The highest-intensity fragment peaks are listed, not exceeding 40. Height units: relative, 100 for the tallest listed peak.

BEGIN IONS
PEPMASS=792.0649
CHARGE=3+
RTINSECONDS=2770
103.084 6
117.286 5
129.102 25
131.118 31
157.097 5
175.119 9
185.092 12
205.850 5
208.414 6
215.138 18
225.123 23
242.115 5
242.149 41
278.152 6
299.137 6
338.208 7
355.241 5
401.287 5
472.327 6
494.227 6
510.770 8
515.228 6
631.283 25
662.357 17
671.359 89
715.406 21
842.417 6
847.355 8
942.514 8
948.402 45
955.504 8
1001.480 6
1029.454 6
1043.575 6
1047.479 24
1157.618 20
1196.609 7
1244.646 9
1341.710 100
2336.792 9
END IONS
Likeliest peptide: ELIQKDDITASLVTTDHSEMK 90%
PTMs: none | Chemical formula: C100H168N26O38S | Calculated monoisotopic mass: 2373.1734 Da | Mass error: -0.2 ppm | Matched intensity: 32% | Bonds covered: 8 of 20 | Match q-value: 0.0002 | Source protein: Tyrosine-protein phosphatase non-receptor type 23 (PTPN23, Q9H3S7) | Residues: 579-599 | Taxon: Homo sapiens | Neutral mass: 2373.173 Da | Order not shown by the fragments: E1-D7, T9-L12, T15-D16, S18-E19, M20-K21
Labelled peaks: y2 (278.152) | y4 (494.227) | y5 (631.283) | y7 (847.355) | y8 (948.402) | y9 (1047.479) | b7 (842.417) | b8 (955.504) | y1-H2O (129.102) | y9-H2O (1029.454) | b2-H2O (225.123) | b3-H2O (338.208) | b11-H2O (1196.609) | a2 (215.138)

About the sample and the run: The material is from Homo sapiens. Sample conditions: run type: fraction series; material: kidney cortex biopsy, pooled; fraction: gel slice 05. Digestion was done with trypsin. MS instrument: Q Exactive HF.